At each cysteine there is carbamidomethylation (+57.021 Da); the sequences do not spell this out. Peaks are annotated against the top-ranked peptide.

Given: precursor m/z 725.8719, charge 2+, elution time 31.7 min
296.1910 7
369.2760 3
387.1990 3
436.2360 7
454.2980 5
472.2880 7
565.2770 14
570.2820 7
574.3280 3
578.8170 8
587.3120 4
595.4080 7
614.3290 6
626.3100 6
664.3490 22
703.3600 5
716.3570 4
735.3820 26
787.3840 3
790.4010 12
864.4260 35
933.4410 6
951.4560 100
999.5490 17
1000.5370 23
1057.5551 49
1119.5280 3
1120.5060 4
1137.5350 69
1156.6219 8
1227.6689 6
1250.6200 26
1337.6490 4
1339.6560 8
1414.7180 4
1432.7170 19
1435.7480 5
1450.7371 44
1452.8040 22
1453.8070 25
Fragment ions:
* 951.4560 = y9+
* 1137.5350 = y10+
* 1450.7371 = p+
* 864.4260 = y8+
* 735.3820 = y7+
* 1250.6200 = y11+
* 664.3490 = y6+
* 565.2770 = y5+
* 436.2360 = y4+
* 296.1910 = b3-H2O+
* 933.4410 = y9-H2O+
* 1120.5060 = y10-NH3+
* 1337.6490 = y12+
* 716.3570 = b6+
* 587.3120 = b5+
* 787.3840 = b7+
* 387.1990 = internal SLW
* 1119.5280 = y10-H2O+
Best candidate: LSLWSEAVESTTK, almost certain
Monoisotopic mass: 1449.7351 Da | Share of listed intensity explained: 60% | Bond coverage: 9 of 12 | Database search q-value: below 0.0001 | From protein: peptidylprolyl isomerase (PDIGIT_LOCUS15619, A0A9W4XZF4) | Location: 309-321 | Measured neutral mass: 1449.729 Da | Residues the ladder does not order: S10-K13

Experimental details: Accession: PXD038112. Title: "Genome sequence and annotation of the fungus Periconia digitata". Sample species: Periconia digitata. Protein digestion was performed with trypsin. The peptides were measured on timsTOF Pro.